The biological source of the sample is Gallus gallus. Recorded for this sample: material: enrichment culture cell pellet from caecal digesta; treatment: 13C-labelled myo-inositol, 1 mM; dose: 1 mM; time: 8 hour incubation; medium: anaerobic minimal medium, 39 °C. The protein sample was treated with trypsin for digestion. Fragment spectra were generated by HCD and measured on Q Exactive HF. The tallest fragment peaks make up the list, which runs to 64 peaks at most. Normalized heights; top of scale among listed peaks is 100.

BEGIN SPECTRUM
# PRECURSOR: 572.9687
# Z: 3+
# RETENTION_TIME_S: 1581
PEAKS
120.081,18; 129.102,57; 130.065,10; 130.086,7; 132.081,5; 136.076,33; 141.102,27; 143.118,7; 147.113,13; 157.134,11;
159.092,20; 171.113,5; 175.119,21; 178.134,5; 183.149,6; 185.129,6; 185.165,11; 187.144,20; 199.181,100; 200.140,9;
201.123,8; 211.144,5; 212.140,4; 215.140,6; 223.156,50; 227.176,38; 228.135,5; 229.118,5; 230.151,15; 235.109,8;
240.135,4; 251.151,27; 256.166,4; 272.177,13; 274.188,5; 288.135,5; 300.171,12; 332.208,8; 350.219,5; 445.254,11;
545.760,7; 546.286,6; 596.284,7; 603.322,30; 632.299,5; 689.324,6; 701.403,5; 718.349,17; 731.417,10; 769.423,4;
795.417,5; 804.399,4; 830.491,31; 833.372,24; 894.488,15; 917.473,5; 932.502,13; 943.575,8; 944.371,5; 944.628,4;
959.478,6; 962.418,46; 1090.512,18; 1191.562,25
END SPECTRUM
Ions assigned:
159.092: immonium W
175.119: y1+
199.181: a2+
212.140: int(TK-H2O)
227.176: b2+
230.151: int(TK)
272.177: int(IW-CO)
274.188: y2+
288.135: int(WT)
300.171: int(IW)
445.254: y4+
545.760: y10++
596.284: y11++
603.322: y6+
689.324: y12++
718.349: y7+
833.372: y8+
962.418: y9+
1090.512: y10+
1191.562: y11+
Call: LIIWTKEDDGTGNVR
Posterior probability: 99%
Calculated monoisotopic mass: 1715.8842 Da
Precursor error: +0.0 ppm
Share of listed intensity explained: 45%
Bonds covered: 11 of 14
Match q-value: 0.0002
Organism: Gallus gallus
Measured neutral mass: 1715.884 Da
Order not fixed by the main ion series: G10-T11, G12-N13